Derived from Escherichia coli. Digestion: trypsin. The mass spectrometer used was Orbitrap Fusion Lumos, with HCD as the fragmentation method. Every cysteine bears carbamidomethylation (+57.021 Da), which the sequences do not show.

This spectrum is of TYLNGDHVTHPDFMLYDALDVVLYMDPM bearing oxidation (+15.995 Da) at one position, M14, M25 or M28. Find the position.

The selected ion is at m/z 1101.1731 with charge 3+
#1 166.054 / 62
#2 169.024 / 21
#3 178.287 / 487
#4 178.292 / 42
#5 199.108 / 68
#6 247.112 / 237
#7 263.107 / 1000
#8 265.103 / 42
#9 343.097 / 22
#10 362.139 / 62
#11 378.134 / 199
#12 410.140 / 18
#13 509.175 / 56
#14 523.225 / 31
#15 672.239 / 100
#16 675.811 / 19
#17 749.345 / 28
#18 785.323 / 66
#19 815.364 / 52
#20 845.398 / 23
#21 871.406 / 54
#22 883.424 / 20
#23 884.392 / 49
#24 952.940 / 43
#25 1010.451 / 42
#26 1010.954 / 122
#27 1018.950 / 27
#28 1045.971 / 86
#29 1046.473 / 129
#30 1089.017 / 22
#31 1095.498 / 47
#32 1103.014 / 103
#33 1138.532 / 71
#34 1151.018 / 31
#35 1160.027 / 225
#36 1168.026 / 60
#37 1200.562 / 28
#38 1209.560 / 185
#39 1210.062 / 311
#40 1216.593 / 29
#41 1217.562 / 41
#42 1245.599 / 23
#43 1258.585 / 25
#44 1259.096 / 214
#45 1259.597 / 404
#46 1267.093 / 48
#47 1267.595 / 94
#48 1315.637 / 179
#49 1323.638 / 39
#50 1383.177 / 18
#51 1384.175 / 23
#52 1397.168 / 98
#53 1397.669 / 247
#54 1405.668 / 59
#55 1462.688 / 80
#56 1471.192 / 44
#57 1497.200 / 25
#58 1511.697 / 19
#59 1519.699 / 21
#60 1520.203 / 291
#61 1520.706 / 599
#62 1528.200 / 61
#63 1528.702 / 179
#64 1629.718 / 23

With the modification at M28, the peptide reads TYLNGDHVTHPDFMLYDALDVVLYMDPM[Oxidation]. M28 fits y2+ at 263.107, y3+ at 378.134 and b26++ at 1520.203; the alternative, M25, fails to. The signal assigned to y2+ at 263.107, b20++ at 1160.027 and b26++ at 1520.203 is compatible with M28 and not with M14.

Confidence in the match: confident, 98%
Peak assignments: 263.107 [y2+], 1520.706 [b26++ iso1], 1259.597 [b22++ iso1], 1210.062 [b21++ iso1], 1520.203 [b26++], 1397.669 [b24++ iso1], 247.112 [b2-H2O+], 1160.027 [b20++], 1259.096 [b22++], 378.134 [y3+], 1209.560 [b21++], 1315.637 [b23++], 1046.473 [b18++ iso1], 672.239 [y5+], 1397.168 [b24++], 1045.971 [b18++], 1462.688 [b25++], 1138.532 [b10+], 199.108 [y2-CH4SO+], 785.323 [y6+], 166.054 [y1+], 509.175 [y4+], 871.406 [b15++], 884.392 [y7+], 1095.498 [precursor-NH3+++], 952.940 [b16++], 1010.451 [b17++], 523.225 [internal-MLYD], 1151.018 [y19++], 1200.562 [b21-H2O++], 749.345 [b13++], 675.811 [b12++], 1511.697 [b26-NH3++], 410.140 [internal-YMD]